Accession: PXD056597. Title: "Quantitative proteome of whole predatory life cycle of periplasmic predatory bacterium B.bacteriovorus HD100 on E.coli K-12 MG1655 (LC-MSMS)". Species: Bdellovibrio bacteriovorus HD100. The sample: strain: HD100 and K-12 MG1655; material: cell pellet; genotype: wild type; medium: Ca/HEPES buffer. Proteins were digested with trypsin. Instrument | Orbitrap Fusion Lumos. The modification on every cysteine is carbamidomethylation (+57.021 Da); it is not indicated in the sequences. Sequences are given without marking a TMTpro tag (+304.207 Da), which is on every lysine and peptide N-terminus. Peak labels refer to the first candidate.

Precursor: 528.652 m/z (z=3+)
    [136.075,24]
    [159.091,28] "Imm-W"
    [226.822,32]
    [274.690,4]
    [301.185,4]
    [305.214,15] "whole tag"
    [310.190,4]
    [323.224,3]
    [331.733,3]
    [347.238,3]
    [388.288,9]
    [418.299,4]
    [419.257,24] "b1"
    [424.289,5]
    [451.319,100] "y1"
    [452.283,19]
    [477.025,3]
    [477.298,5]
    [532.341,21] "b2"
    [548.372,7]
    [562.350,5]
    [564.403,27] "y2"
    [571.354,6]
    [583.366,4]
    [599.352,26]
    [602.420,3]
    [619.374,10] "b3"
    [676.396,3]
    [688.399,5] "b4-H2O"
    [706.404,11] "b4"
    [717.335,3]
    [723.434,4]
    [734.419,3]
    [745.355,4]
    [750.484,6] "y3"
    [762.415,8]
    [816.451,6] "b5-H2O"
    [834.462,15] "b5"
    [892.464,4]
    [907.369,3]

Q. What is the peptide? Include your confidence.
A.
* NISSQWIK: confident

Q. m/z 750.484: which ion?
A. Ion: y3. m/z: 750.484. Corresponds to the last 3 residues (WIK), charge 1+.

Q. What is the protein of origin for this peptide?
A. histidine kinase (Bd0216, Q6MR81), residues 96 to 103.

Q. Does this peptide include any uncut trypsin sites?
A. No, none.

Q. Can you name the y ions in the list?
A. y1, y2 and y3.